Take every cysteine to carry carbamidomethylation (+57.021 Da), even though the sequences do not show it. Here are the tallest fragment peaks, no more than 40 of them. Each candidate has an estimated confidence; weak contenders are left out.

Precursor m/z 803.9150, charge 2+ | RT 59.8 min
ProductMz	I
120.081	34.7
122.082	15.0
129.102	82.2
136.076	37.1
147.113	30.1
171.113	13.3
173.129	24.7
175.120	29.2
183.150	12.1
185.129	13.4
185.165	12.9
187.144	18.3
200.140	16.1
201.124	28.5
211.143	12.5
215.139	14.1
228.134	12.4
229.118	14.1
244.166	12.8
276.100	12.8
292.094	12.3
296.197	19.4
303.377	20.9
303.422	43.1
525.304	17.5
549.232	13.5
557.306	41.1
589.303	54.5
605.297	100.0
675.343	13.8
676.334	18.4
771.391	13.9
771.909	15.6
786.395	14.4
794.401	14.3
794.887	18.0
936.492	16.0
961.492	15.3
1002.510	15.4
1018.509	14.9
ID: M[+15.9949]QKEITALAPPTM[+31.9898]K, very low, 35%
Neutral mass: 1605.815 Da
Fragment assignments:
129.10  y1-H2O
147.11  y1
276.10  b2
605.30  y5
676.33  y6
771.91  precursor-CH4SO(2+)
961.49  y9
1002.51  b9

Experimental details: Proteolytic enzyme: trypsin. Fragmentation | HCD.